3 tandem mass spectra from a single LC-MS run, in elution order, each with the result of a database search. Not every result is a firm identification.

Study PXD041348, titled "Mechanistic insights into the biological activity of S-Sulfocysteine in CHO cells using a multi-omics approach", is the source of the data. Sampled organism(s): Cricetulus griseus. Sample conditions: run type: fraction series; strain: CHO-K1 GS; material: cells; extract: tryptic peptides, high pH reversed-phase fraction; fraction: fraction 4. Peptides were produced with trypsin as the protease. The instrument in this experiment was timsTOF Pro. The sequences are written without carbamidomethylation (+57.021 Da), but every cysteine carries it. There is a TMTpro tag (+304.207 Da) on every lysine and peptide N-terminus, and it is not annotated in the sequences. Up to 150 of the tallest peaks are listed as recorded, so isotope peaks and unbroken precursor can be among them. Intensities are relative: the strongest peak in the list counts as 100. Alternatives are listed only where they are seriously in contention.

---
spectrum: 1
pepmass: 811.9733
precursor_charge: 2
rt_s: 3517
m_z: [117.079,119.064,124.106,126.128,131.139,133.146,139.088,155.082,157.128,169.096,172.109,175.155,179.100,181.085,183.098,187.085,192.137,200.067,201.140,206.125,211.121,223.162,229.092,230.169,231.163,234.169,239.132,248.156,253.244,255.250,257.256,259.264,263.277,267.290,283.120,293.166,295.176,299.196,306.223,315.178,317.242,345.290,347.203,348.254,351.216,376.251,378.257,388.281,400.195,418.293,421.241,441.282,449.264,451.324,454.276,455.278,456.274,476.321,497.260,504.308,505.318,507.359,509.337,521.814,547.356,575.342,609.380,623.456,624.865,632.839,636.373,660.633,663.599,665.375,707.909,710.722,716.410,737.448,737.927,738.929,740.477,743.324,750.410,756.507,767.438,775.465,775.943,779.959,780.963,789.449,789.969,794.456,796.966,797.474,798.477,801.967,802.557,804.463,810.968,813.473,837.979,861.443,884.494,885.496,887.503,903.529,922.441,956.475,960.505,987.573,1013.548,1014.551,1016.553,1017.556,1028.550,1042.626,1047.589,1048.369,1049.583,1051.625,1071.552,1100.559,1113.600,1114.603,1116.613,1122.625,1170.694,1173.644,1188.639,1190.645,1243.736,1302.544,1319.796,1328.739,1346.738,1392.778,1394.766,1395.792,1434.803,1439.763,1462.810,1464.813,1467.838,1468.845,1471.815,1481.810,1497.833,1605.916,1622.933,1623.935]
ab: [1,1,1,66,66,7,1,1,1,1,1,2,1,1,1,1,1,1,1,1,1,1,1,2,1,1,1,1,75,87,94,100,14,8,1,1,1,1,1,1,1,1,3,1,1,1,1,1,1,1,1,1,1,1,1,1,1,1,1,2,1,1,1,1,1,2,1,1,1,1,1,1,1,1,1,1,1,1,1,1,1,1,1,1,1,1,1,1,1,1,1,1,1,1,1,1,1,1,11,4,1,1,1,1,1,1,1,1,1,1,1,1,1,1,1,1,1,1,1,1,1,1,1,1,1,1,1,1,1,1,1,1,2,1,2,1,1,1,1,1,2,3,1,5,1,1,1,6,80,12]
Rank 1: no confident match
Neutral mass: 1621.932 Da

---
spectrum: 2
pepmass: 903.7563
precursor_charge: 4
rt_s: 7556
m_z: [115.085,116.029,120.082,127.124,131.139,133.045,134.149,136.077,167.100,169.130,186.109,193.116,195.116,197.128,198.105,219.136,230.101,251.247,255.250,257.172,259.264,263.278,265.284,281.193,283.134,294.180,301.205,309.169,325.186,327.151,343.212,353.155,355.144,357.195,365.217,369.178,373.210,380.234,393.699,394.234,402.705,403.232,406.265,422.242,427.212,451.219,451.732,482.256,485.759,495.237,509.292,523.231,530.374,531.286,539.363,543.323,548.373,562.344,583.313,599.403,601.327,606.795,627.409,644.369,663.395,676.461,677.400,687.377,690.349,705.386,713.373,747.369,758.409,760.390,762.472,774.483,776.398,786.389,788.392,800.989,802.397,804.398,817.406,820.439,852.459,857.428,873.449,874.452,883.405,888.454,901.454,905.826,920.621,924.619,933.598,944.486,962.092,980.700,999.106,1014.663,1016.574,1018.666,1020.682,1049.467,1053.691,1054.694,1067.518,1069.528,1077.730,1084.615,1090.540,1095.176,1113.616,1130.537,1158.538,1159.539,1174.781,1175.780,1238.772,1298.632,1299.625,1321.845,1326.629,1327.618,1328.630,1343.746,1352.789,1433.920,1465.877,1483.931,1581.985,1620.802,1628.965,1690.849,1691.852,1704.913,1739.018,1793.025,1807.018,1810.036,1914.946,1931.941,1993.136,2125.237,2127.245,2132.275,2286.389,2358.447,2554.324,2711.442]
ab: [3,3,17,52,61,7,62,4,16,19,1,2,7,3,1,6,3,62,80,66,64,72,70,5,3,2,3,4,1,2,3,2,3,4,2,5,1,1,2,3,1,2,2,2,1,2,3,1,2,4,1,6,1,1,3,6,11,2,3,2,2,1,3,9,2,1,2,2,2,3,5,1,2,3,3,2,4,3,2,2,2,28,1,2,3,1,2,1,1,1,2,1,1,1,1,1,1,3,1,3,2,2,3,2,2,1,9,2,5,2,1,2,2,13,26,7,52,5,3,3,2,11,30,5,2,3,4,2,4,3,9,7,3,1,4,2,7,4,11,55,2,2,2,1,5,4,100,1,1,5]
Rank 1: no peptide assigned
Neutral mass: 3610.996 Da

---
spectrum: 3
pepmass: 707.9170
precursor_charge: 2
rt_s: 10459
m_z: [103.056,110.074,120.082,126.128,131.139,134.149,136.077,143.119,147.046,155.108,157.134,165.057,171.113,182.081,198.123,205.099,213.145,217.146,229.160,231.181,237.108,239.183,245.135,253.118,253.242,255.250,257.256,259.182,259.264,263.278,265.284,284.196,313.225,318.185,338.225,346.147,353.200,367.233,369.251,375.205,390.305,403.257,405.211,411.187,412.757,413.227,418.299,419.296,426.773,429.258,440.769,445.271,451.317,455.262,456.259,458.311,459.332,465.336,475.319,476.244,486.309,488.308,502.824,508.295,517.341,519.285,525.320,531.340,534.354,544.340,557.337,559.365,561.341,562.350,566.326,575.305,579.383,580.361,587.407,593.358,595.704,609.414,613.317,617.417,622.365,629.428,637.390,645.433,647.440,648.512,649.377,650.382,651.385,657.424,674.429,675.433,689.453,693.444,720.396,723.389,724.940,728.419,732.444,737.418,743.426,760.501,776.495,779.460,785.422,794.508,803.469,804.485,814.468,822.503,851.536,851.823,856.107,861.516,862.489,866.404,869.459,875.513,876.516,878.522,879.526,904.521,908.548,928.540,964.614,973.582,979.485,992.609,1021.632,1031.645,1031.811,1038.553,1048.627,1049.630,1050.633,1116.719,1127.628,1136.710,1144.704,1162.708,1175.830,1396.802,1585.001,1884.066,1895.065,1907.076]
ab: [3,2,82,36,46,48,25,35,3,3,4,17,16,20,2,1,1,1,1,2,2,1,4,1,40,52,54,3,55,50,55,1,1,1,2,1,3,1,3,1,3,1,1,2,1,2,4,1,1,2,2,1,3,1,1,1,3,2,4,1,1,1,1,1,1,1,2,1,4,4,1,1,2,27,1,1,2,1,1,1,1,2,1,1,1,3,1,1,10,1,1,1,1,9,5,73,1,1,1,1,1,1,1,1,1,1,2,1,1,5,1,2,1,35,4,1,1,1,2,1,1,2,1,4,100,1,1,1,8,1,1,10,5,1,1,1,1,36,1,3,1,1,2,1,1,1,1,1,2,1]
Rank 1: no confident match
Neutral mass: 1413.819 Da